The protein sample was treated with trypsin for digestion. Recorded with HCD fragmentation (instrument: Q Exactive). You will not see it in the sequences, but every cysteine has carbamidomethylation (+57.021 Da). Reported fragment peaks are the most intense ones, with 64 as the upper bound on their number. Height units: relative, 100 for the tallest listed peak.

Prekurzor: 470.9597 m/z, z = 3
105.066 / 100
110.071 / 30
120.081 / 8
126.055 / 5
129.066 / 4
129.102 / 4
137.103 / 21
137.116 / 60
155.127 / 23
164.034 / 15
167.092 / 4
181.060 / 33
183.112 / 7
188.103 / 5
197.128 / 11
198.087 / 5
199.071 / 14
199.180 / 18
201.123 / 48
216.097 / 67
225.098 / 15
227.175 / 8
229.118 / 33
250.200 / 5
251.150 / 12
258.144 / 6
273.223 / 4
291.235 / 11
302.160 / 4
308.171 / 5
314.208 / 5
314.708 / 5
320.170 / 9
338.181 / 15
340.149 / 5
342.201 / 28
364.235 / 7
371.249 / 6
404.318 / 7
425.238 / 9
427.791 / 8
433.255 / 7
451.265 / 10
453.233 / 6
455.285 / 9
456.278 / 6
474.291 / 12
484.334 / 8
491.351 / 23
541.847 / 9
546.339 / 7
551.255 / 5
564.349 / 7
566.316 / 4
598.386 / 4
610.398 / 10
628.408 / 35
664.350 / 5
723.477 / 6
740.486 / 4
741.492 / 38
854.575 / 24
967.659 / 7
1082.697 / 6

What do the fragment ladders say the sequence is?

For the precursor at m/z 470.9597 in charge state 3+, the neutral mass is 1409.857 Da.

Reading from the C-terminal end, the y series starts at water plus a proton (19.018):
y1 155.127: +136.109 = K(+8.01)
y2 291.235: +136.108 = K(+8.01)
y3 404.318: +113.083 = L/I
y4 491.351: +87.033 = S
y5 628.408: +137.057 = H
y6 741.492: +113.084 = L/I
y7 854.575: +113.083 = L/I
y8 967.659: +113.084 = L/I
The whole peptide (MH+) lies 443.21 above the last y ion, matching a gap (residues unknown)

The steps fix {443.21}LLLHSLK[Label:13C(6)15N(2)]K[Label:13C(6)15N(2)], where a mass stands for residues that they leave open. Each L may be isoleucine.

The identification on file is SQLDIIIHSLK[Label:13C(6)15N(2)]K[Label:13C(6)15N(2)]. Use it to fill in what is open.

Gap 443.21 -> SQLD (443.202)
Calculated mass 1409.858 Da; observed 1409.857 Da.

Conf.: 99%
Interpreted peaks:
* 110.07 = immonium H
* 137.12 = y1-18
* 155.13 = y1
* 188.10 = a2
* 198.09 = b2-18
* 199.07 = b2-17
* 216.10 = b2
* 273.22 = y2-18
* 291.24 = y2
* 314.71 = y5^2+
* 320.17 = int IHS-18
* 338.18 = int IHS
* 342.20 = int LDI
* 364.24 = int IIH
* 371.25 = y6^2+
* 404.32 = y3
* 427.79 = y7^2+
* 451.27 = int IIHS
* 455.29 = int LDII
* 474.29 = int HSLK[Label:13C(6)15N(2)]
* 484.33 = y8^2+
* 491.35 = y4
* 541.85 = y9^2+
* 598.39 = y10^2+
* 610.40 = y5-18
* 628.41 = y5
* 723.48 = y6-18
* 741.49 = y6
* 854.58 = y7
* 967.66 = y8